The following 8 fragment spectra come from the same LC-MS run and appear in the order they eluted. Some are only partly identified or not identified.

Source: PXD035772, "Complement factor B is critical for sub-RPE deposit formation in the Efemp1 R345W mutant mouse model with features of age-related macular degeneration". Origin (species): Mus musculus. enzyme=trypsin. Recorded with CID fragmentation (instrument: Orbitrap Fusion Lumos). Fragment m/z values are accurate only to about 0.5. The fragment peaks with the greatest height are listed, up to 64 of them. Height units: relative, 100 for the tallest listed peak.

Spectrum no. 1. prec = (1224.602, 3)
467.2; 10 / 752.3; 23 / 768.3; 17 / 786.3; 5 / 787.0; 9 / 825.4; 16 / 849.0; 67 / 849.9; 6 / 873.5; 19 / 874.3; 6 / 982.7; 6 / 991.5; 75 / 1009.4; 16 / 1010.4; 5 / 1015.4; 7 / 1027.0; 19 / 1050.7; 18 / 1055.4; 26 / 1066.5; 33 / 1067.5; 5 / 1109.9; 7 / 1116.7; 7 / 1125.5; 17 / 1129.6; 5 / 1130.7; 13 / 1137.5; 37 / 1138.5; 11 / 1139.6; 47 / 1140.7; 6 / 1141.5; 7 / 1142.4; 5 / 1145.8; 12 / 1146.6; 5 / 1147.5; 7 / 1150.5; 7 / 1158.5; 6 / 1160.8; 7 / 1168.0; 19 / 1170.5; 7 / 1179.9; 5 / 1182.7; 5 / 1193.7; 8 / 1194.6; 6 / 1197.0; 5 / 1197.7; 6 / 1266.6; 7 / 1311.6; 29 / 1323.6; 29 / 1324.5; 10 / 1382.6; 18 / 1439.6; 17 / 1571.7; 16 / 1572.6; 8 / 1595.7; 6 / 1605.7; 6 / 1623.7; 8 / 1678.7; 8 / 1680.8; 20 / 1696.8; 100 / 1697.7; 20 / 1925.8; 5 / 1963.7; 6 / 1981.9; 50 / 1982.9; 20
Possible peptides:
* (tmt)-LITSFLELHRLESPSERSQSSDSEPDGPGGQS (uncertain, 55%)
* (tmt)-SSTEARPGTSTAGTPDGPEAPPGPDASPDASFGK(tmt) selected as M+1 (outside chance, 5%)
* other (uncertain, 40%)
Precursor neutral mass: 3670.784 Da
Ion assignments under the best match: b_10 = 1439.6 | y_9-18 = 825.4 | y_16-18^2+ = 787.0 | y_25-17^2+ or y_25-18^2+ = 1311.6

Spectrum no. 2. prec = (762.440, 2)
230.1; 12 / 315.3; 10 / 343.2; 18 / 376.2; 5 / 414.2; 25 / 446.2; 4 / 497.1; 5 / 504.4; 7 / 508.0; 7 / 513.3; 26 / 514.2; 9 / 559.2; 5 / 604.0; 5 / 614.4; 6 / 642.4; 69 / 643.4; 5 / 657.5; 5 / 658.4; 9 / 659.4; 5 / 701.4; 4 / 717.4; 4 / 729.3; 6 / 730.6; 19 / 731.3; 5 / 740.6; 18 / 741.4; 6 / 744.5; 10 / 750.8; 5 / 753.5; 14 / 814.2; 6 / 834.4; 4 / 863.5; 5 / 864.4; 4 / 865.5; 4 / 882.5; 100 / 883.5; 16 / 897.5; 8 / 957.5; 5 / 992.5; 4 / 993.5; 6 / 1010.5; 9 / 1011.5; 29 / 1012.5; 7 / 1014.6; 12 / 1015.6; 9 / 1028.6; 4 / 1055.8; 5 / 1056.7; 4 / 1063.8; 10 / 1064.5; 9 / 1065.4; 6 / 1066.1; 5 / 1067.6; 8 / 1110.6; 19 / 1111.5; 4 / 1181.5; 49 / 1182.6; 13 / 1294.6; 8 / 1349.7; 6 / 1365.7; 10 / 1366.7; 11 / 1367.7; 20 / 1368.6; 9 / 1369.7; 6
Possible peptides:
* (tmt)-IAVQ(deam)PGTLGPQGR (secure, 99%)
PTMs: a TMT 6/10/11-plex tag on the N-terminus and deamidation on Q4
Source protein: Collagen alpha-2(IV) chain (Col4a2, P08122)
Location: 1392-1404
Precursor neutral mass: 1522.865 Da
Order not shown by the fragments: P5-T7, P10-G12
Ion assignments: y_5 = 514.2 | y_9 = 882.5 | y_10 = 1011.5 | y_11 = 1110.6 | y_12 = 1181.5 | b_1 = 343.2 | b_2 = 414.2 | b_3 = 513.3 | b_4 = 642.4 | b_7 = 897.5 | b_8 = 1010.5 | b_9 = 1067.6 | b_12 = 1349.7 | b_8-18 = 992.5 | a_1 = 315.3 | a_4 = 614.4 | precursor-18^2+ = 753.5 | b_4 iso1 = 643.4 | y_9 iso1 = 883.5 | y_10 iso1 = 1012.5 | y_11 iso1 = 1111.5 | y_12 iso1 = 1182.6

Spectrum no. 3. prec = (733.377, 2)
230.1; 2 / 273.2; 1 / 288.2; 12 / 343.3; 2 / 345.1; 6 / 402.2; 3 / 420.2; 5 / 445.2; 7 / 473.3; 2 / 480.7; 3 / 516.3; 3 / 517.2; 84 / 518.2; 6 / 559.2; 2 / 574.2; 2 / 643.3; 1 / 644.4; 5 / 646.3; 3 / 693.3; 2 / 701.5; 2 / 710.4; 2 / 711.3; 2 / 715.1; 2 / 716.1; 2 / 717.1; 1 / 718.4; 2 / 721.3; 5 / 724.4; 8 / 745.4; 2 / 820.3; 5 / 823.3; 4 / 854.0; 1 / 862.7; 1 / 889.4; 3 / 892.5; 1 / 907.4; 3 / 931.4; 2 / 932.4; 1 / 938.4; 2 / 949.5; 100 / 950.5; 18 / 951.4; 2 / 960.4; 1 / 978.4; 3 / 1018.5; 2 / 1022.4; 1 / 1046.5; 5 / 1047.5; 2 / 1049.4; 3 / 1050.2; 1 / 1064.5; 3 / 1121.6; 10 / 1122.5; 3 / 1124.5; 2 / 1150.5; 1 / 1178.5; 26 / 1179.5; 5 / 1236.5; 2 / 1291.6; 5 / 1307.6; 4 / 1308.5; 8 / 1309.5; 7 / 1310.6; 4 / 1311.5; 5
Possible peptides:
* (tmt)-DGN(deam)GFVSAAELR (secure, 99%)
PTMs: a TMT 6/10/11-plex tag on the N-terminus and deamidation on N3
Source protein: Calmodulin-like protein 3 (Calml3, Q9D6P8)
Location: 96-107
Precursor neutral mass: 1464.739 Da
Order not shown by the fragments: G4-F5
Ion assignments: y_2 = 288.2 | y_5 = 559.2 | y_6 = 646.3 | y_7 = 745.4 | y_9 = 949.5 | y_10 = 1064.5 | y_11 = 1121.6 | b_1 = 345.1 | b_2 = 402.2 | b_3 = 517.2 | b_5 = 721.3 | b_6 = 820.3 | b_7 = 907.4 | b_8 = 978.4 | b_9 = 1049.4 | b_10 = 1178.5 | b_11 = 1291.6 | y_10-18 = 1046.5 | b_7-18 = 889.4 | a_5 = 693.3 | precursor-18^2+ = 724.4 | b_3 iso1 = 518.2 | y_9 iso1 = 950.5 | b_9 iso1 = 1050.2 | y_11 iso1 = 1122.5 | b_10 iso1 = 1179.5

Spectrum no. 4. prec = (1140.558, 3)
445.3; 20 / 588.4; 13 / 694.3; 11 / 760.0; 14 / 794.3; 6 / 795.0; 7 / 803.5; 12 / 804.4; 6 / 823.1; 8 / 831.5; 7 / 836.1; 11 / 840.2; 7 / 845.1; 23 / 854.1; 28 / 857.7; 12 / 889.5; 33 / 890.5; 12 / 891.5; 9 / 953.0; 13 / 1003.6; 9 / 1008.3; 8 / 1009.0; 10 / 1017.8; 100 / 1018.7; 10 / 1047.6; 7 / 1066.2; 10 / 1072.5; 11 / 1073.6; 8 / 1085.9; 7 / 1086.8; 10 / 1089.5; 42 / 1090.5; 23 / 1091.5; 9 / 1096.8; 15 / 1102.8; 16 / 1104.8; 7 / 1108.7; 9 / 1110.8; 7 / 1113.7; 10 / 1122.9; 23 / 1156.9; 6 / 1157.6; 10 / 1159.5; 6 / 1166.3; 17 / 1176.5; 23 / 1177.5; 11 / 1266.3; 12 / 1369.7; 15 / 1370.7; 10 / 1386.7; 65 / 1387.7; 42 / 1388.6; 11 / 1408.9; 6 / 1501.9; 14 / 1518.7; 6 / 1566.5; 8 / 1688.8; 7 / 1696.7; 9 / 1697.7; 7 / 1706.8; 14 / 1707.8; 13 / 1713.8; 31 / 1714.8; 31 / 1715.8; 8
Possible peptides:
* (tmt)-RSN(deam)SVDTGPSSSLSTPTEPLSPTSSLGEERN (probable, 90%)
PTMs: a TMT 6/10/11-plex tag on the N-terminus and deamidation on N3
Source protein: Glycogen [starch] synthase, muscle (Gys1, Q9Z1E4)
Location: 708-738
Precursor neutral mass: 3418.652 Da
Order not shown by the fragments: R1-N3, S4-D6, T7-G8, P9-L13, P16-T17, P22-L26, G27-E28
Ion assignments: y_10 = 1089.5 | y_11 = 1176.5 | y_13 = 1386.7 | y_16 = 1713.8 | y_16^2+ = 857.7 | y_25^2+ = 1266.3 | b_3 = 588.4 | b_6 = 889.5 | b_8 = 1047.6 | b_13 = 1518.7 | b_13^2+ = 760.0 | b_14^2+ = 803.5 | b_15 = 1706.8 | b_15^2+ = 854.1 | b_17^2+ = 953.0 | b_18^2+ = 1017.8 | b_19^2+ = 1066.2 | b_20^2+ = 1122.9 | b_21^2+ = 1166.3 | b_26^2+ = 1408.9 | b_28^2+ = 1501.9 | b_29^2+ = 1566.5 | b_30^3+ = 1096.8 | y_10-17 = 1072.5 | y_11-17 = 1159.5 | y_13-17 = 1369.7 | y_16-17 = 1696.7 | b_15-18 = 1688.8 | b_15-18^2+ = 845.1 | b_20-18^2+ = 1113.7 | a_2 or b_6^2+ = 445.3 | b_6 iso1 = 890.5 | y_10-17 iso1 = 1073.6 | y_10 iso1 = 1090.5 | y_11 iso1 = 1177.5 | y_13-17 iso1 = 1370.7 | y_13 iso1 = 1387.7 | y_16-17 iso1 = 1697.7 | b_15 iso1 = 1707.8 | y_16 iso1 = 1714.8

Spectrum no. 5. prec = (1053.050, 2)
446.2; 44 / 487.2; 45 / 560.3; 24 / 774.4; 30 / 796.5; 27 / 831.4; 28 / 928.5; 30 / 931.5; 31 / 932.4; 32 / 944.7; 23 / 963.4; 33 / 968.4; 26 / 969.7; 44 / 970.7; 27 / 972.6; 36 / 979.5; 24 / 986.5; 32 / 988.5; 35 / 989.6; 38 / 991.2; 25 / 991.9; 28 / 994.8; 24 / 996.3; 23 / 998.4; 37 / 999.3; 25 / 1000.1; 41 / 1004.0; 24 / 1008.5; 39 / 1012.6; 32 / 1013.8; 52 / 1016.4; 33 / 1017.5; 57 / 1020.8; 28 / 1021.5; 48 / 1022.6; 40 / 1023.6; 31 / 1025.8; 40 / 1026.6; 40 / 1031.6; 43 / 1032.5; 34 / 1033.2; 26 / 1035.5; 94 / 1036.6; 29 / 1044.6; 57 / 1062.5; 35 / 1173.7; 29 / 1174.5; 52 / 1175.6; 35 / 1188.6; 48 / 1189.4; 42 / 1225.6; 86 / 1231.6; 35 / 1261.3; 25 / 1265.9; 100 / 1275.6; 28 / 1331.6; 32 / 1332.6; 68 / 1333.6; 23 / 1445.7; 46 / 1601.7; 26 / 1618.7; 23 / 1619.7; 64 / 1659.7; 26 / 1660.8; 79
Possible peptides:
* (tmt)-TDNTLGTEITVEDQLAR (secure, 99%)
PTMs: a TMT 6/10/11-plex tag on the N-terminus
Source protein: Non-selective voltage-gated ion channel VDAC1 (Vdac1, Q60932)
Location: 90-106
Precursor neutral mass: 2104.085 Da
Order not shown by the fragments: T1-D2, T4-L5, V11-D13, Q14-R17
Ion assignments: y_4 = 487.2 | y_8 = 931.5 | y_9 = 1044.6 | y_10 = 1173.7 | y_12 = 1331.6 | y_15 = 1659.7 | b_2 = 446.2 | b_3 = 560.3 | b_5 = 774.4 | b_6 = 831.4 | b_7 = 932.4 | b_9 = 1174.5 | b_10 = 1275.6 | b_13 = 1618.7 | b_13-17 = 1601.7 | b_9 iso1 = 1175.6

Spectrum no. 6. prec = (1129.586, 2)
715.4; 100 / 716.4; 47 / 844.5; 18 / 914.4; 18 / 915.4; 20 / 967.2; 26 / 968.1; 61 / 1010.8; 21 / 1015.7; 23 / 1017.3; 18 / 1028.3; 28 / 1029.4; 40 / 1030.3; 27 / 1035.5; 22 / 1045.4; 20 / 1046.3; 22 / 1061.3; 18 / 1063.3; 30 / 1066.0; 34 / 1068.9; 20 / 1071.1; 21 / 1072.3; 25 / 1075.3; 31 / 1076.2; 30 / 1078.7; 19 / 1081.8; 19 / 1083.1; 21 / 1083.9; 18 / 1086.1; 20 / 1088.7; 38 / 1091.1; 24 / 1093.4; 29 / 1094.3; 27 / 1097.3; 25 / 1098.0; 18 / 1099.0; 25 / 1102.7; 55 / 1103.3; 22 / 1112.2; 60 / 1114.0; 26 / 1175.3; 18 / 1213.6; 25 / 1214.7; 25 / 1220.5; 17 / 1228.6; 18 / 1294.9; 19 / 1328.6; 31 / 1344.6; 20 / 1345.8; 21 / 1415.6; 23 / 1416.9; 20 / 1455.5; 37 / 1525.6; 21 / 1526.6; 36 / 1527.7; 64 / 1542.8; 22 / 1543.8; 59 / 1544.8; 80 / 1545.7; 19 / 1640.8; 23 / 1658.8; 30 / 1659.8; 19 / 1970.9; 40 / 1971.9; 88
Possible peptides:
* (tmt)-EQLDQAN(deam)LANQALSEDIR (outside chance, 25%)
* other (favoured, 75%)
Precursor neutral mass: 2257.157 Da
Ion assignments: y_9 = 1045.4 | y_12 = 1344.6 | y_13 = 1415.6 | y_14 = 1543.8 | y_15 = 1658.8 | b_4 = 715.4 | b_6 = 914.4 | b_7 = 1029.4 | b_9 = 1213.6 | b_11 = 1455.5 | b_12 = 1526.6 | b_16 = 1970.9 | y_15-18 = 1640.8 | b_4 iso1 = 716.4 | b_7 iso1 = 1030.3 | y_12 iso1 = 1345.8 | y_15 iso1 = 1659.8

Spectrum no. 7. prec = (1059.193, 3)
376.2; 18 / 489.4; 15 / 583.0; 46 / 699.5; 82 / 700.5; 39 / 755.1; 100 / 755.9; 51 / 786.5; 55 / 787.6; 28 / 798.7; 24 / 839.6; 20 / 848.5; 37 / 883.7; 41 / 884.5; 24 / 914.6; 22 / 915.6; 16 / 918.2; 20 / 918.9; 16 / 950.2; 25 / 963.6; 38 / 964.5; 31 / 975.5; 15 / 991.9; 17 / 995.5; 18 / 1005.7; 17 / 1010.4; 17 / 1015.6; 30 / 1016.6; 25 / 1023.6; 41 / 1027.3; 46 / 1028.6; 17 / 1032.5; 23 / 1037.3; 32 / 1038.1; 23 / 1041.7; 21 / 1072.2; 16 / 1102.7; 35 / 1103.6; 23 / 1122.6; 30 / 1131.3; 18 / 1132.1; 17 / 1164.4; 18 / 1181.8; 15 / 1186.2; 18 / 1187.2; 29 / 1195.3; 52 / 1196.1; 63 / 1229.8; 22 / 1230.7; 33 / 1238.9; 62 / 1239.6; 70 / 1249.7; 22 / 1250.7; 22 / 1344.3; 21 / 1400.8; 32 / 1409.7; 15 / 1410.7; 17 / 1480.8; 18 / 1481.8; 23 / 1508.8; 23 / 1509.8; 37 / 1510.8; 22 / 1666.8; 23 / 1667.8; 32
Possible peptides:
* (tmt)-TLREC(cam)C(cam)DTQDSVAC(cam)FSTQSPLLK(tmt) selected as M+1 (uncertain, 60%)
* (tmt)-TLREC(cam)C(cam)DTQ(deam)DSVAC(cam)FSTQSPLLK(tmt) (uncertain, 40%)
Source protein: Vitamin D-binding protein (Gc, P21614)
Location: 371-393
Precursor neutral mass: 3174.557 Da (M+1 peak)
Ion assignments under the best match: y_1 = 376.2 | y_2 = 489.4 | y_4 = 699.5 | y_5 = 786.5 | y_6 = 914.6 | y_7 = 1015.6 | y_8 = 1102.7 | y_9 = 1249.7 | y_10 = 1409.7 | y_11 = 1480.8 | y_13 = 1666.8 | b_7 = 1164.4 | b_7^2+ = 583.0 | b_10 = 1508.8 | b_10^2+ = 755.1 | b_11^2+ = 798.7 | b_13^2+ = 883.7 | b_14^2+ = 963.6 | b_15^2+ = 1037.3 | b_17^2+ = 1131.3 | b_18^2+ = 1195.3 | b_19^2+ = 1238.9 | b_6-17 = 1032.5 | b_18-18^2+ = 1186.2 | b_19-18^2+ = 1229.8 | y_4 iso1 = 700.5 | y_5 iso1 = 787.6 | y_6 iso1 = 915.6 | y_8 iso1 = 1103.6

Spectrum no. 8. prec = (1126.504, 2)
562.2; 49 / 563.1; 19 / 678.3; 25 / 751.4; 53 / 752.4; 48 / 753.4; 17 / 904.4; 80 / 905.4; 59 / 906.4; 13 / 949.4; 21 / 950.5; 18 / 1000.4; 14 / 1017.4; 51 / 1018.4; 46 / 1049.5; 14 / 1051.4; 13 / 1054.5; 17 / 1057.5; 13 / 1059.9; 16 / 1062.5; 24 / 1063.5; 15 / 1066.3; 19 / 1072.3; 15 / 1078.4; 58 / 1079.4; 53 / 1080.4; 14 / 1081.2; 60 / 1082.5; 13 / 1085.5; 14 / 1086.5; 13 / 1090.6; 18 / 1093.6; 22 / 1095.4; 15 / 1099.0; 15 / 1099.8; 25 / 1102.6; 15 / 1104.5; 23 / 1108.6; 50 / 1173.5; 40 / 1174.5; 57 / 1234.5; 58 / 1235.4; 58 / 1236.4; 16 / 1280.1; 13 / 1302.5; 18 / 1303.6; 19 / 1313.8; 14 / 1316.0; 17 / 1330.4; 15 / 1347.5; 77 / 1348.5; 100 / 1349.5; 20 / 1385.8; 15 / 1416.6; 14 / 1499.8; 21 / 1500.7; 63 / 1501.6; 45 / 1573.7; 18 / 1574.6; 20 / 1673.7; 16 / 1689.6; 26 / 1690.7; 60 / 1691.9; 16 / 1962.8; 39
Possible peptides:
* (tmt)-GC(cam)DC(cam)NLEGVLPEIC(cam)DDR selected as M+1 (probable, 85%)
* other (outside chance, 15%)
PTMs: a TMT 6/10/11-plex tag on the N-terminus, carbamidomethylation on C2, carbamidomethylation on C4 and carbamidomethylation on C14
Source protein: Laminin subunit alpha-3 (Lama3, Q61789)
Location: 487-503
Precursor neutral mass: 2250.993 Da (M+1 peak)
Order not shown by the fragments: G1-D3, C4-L6, G8-V9, P11-E12, I13-R17
Ion assignments: y_5 = 678.3 | y_7 = 904.4 | y_8 = 1017.4 | y_10 = 1173.5 | y_11 = 1302.5 | y_14 = 1689.6 | b_3 = 562.2 | b_6 = 949.4 | b_7 = 1078.4 | b_9 = 1234.5 | b_10 = 1347.5 | b_12 = 1573.7 | y_8-17 = 1000.4 | a_11 = 1416.6 | b_3 iso1 = 563.1 | y_7 iso1 = 905.4 | b_12 iso1 = 1574.6